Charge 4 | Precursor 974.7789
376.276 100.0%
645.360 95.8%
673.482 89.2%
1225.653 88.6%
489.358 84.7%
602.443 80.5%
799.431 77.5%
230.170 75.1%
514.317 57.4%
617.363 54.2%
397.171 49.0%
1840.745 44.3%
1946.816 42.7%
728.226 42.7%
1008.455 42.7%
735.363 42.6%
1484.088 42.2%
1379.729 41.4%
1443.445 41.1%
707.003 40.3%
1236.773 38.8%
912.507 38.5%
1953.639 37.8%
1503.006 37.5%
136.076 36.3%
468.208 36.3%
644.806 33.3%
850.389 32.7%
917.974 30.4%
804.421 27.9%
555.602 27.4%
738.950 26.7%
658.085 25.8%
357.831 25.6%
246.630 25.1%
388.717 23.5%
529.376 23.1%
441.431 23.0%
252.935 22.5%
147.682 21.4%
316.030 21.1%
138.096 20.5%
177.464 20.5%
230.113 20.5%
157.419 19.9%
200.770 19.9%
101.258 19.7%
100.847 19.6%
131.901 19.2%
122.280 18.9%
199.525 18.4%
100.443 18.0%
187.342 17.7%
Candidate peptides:
1) [+229.1629]-LGGGMPGLGQGAPPSDAPAVDTQEQVYISSLALLK[+229.1629] (probable, 90%)
PTMs: a TMT 6/10/11-plex tag on the N-terminus and a TMT 6/10/11-plex tag on K35
Molecular formula: C167[13C]8H285N41[15N]2O54S
Calculated mass: 3895.0807 Da
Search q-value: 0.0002
Protein: 26S proteasome non-ATPase regulatory subunit 14 (MGAL_10B027630, A0A8B6D262)
Protein positions: 22-56
Neutral mass: 3895.086 Da
Fragment matches:
- y1, 376.276
- y2, 489.358
- y3, 602.443
- y4, 673.482
- y9, 1236.773
- b4, 514.317
- b5, 645.360
- b7, 799.431
- b8, 912.507
- b12, 1225.653
- a5, 617.363
- int PPSD, 397.171
- int PPSDA, 468.208
- Imm-Y, 136.076
- tag ion, 230.170

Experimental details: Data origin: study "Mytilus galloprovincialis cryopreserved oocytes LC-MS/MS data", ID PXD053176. Origin (species): Mytilus galloprovincialis. Sample conditions: material: oocytes; multiplexed conditions: seawater control, DMSO 1.5 M, ethylene glycol 1.5 M, each cryoprotectant with flash freezing or monitored slow freezing; fraction: 6. Protease for the digest: trypsin. Acquired on LTQ Orbitrap Elite.